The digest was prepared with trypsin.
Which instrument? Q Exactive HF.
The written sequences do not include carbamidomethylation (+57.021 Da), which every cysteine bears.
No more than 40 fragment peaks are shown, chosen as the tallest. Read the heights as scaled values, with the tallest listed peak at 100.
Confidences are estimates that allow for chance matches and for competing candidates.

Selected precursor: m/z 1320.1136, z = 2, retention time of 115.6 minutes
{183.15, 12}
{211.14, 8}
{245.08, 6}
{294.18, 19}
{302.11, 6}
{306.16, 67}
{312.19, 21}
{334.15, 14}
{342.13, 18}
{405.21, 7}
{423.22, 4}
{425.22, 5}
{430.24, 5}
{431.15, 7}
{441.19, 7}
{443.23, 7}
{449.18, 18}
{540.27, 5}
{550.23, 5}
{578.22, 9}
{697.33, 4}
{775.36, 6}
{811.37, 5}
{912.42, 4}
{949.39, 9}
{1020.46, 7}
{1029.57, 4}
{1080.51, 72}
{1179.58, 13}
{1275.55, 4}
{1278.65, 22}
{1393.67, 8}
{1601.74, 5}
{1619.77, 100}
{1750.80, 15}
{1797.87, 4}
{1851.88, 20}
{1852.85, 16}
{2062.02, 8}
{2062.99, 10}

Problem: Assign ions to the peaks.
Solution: {"306.16": "y2", "697.33": "y5", "811.37": "y6", "912.42": "y7", "1080.51": "y9", "1179.58": "y10", "1278.65": "y11", "1393.67": "y12", "1619.77": "y14", "1750.80": "y15", "334.15": "b2", "449.18": "b3", "578.22": "b4", "1020.46": "b8", "550.23": "a4", "183.15": "int. PI-CO", "211.14": "int. PI", "245.08": "int. DE", "294.18": "int. PIT-H2O", "302.11": "int. WD", "312.19": "int. PIT", "342.13": "int. DEP", "431.15": "int. WDE", "441.19": "int. PEDV", "540.27": "int. PEDVV"}

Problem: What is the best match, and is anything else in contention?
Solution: {"FWDEPITMPEDVVPATNIYDMR": 0.99}

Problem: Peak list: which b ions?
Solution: b2, b3, b4 and b8.